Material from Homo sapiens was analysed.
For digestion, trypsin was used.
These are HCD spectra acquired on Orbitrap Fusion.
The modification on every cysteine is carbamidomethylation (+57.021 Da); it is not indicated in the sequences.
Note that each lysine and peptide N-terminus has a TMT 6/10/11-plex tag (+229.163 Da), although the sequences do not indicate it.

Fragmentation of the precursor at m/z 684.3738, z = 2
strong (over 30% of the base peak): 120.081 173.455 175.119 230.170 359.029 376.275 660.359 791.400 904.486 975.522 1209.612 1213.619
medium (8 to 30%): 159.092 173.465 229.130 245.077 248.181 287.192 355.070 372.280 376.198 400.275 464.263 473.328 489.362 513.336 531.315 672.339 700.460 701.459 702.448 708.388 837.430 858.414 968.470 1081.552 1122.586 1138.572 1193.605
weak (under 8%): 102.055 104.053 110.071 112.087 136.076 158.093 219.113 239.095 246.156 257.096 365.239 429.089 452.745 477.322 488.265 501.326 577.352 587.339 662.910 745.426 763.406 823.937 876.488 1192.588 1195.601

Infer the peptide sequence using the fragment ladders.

The neutral mass calculated from the precursor m/z 684.3738 and charge 2+ is 1366.733 Da.

y ions read from the C-terminal end; the starting point is water plus a proton (19.018):
y1 175.119: +156.101 = R
y2 246.156: +71.037 = A
y4 464.263: +218.107 = tentatively A + F, order unknown
y5 577.352: +113.089 = L/I
y6 708.388: +131.036 = M
y7 837.430: +129.042 = E
y8 968.470: +131.040 = M
y9 1081.552: +113.082 = L/I
Subtracting the last y ion from MH+: 286.19 = G with the terminal +229.16

The b series goes from the N-terminus, and its starting value is a proton (1.007):
b1 287.192: +286.185 = G with the terminal +229.16
b2 400.275: +113.083 = L/I
b3 531.315: +131.040 = M
b4 660.359: +129.044 = E
b5 791.400: +131.041 = M
b6 904.486: +113.086 = L/I
b7 975.522: +71.036 = A
b8 1122.586: +147.064 = F
From: last b ion; to: whole peptide (MH+ - H2O); difference: 227.14 = tentatively A + R, or L/I + N, or Q + V, order unknown

The matched peptide reads GLMEMIAFAR and has a calculated mass of 1366.730 Da. Caveat: nothing in these steps tells L from I.

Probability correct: 0.99
Ions assigned: y1 +R = 175.119, y2 +A = 246.156, y4 +AF = 464.263, y5 +I = 577.352, y6 +M = 708.388, y7 +E = 837.430, y8 +M = 968.470, y9 +L = 1081.552, b1 +G = 287.192, b2 +L = 400.275, b3 +M = 531.315, b4 +E = 660.359, b5 +M = 791.400, b6 +I = 904.486, b7 +A = 975.522, b8 +F = 1122.586, y1-NH3 = 158.093, y2-NH3 = 229.130, y3-NH3 = 376.198, a2 = 372.280, a5 = 763.406, a6 = 876.488, internal-AF = 219.113, Imm-E = 102.055, Imm-M = 104.053, Imm-R-NH3 = 112.087, Imm-F = 120.081, tag ion = 230.170